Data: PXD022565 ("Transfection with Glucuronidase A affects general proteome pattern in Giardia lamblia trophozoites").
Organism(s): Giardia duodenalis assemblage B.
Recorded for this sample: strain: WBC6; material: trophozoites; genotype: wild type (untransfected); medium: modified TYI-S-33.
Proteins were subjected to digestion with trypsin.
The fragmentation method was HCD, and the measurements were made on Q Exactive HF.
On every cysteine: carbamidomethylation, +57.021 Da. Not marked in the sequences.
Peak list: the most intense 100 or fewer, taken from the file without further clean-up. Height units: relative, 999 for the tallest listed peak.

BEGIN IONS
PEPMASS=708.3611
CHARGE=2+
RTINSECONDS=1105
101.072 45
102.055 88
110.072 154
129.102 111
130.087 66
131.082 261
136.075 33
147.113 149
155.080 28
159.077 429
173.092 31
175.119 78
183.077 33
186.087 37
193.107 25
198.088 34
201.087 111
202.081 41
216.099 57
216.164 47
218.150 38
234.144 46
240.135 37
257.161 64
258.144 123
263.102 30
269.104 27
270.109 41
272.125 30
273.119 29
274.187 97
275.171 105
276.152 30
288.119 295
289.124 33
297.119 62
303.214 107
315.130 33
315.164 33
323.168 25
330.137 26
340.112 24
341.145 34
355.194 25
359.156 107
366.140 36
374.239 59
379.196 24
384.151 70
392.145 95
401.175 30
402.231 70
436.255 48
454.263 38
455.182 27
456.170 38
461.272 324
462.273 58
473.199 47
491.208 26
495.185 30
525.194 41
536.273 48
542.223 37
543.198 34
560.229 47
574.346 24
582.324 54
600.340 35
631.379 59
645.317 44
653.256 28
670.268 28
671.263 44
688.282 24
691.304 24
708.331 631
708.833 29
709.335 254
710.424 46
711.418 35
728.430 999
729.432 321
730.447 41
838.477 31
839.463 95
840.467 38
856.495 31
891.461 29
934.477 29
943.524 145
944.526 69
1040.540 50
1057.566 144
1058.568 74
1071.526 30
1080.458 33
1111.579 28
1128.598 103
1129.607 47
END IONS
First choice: SAEANSQPGISVQK, 99%
Modified residues: none
Chemical formula: C58H98N18O23
Calculated mass: 1414.7052 Da
Explained intensity: 68%
Observed mass: 1414.708 Da
Residues whose order the peaks leave open: S1-A2, G9-I10
Peaks accounted for:
101.072,imm Q
102.055,imm E
129.102,y_1-H2O
130.087,y_1-NH3
131.082,a_2
147.113,y_1
155.080,int. PG
159.077,b_2
173.092,int. AE-CO
183.077,int. AE-H2O
186.087,int. AN
198.088,int. SQ-H2O
201.087,int. AE
202.081,int. NS
216.099,int. SQ
257.161,y_2-H2O
258.144,y_2-NH3
270.109,b_3-H2O
272.125,int. AEA
273.119,int. ANS
275.171,y_2
288.119,b_3
289.124,b_3 isotope
297.119,int. EAN-H2O
315.130,int. EAN
315.164,int. SVQ
341.145,b_4-H2O
359.156,b_4
374.239,y_3
401.175,int. ANSQ
454.263,int. PGISV
455.182,b_5-H2O
456.170,b_5-NH3
461.272,y_4
462.273,y_4 isotope
473.199,b_5
542.223,b_6-H2O
543.198,b_6-NH3
560.229,b_6
582.324,int. PGISVQ
631.379,y_6
671.263,b_7-NH3
688.282,b_7
710.424,y_7-H2O
728.430,y_7
729.432,y_7 isotope
838.477,y_8-H2O
839.463,y_8-NH3
840.467,y_8-NH3 isotope
856.495,y_8
943.524,y_9
944.526,y_9 isotope
1040.540,y_10-NH3
1057.566,y_10
1058.568,y_10 isotope
1111.579,y_11-NH3
1128.598,y_11
1129.607,y_11 isotope